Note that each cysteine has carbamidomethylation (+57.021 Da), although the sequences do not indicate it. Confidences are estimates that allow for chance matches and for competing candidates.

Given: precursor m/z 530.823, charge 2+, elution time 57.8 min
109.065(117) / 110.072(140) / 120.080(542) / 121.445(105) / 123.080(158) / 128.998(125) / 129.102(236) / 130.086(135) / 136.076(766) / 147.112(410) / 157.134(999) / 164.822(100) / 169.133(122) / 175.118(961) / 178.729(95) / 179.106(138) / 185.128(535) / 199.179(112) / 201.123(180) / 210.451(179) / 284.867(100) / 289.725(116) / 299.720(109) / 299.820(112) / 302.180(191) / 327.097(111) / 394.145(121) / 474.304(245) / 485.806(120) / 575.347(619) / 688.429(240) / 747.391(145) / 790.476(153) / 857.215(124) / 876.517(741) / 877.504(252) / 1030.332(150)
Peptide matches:
* ALSTLTSIVR | 99%
Modified residues: none
Chemical formula: C46H85N13O15
Monoisotopic mass: 1059.6288 Da
Measured neutral mass: 1059.631 Da
Residues whose order the peaks leave open: A1-L2, S3-T4, S7-V9
Matched peaks:
175.118,y1
474.304,y4
575.347,y5
688.429,y6
876.517,y8
185.128,b2
157.134,a2
201.123,internal LS

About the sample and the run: Organism: Phaeodactylum tricornutum. Recorded for this sample: strain: Pt1 CCMP2561; material: cells; time: 7 days. The peptides result from digestion with trypsin. For these measurements the instrument was Q Exactive HF and fragmentation was done by HCD.